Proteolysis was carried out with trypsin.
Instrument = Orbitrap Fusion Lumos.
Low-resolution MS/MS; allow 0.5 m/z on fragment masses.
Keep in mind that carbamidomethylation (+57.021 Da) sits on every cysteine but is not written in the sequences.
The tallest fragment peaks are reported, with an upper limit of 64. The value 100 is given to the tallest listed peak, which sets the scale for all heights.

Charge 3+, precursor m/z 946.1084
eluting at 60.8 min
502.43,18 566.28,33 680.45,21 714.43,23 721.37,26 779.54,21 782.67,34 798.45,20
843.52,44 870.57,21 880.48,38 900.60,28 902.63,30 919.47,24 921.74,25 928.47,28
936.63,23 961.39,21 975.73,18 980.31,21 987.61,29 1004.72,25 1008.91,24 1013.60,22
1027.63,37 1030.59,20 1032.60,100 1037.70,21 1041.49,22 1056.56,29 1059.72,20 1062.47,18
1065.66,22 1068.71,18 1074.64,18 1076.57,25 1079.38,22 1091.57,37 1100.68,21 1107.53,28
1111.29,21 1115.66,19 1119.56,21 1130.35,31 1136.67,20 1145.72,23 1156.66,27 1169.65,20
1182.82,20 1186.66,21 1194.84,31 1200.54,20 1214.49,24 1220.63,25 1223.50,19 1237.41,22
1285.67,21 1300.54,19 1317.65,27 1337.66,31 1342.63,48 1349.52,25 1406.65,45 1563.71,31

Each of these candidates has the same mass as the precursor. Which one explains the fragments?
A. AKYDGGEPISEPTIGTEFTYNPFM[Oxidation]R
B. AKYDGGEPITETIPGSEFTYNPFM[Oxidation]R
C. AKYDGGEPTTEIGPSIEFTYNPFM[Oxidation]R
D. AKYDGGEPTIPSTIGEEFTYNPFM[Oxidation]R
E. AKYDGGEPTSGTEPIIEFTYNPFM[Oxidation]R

Answer: D, AKYDGGEPTIPSTIGEEFTYNPFM[Oxidation]R. Counting the matched b and y ions gives 8 for A, 10 for B, 9 for C, 14 for D and 9 for E.

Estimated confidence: confident
Interpreted peaks:
566.28  y4+
680.45  y5+
721.37  b7+
843.52  y6+
919.47  b9+
1032.60  b10+
1079.38  b20++
1091.57  y8+
1220.63  y9+
1317.65  b13+
1349.52  y10+
1406.65  y11+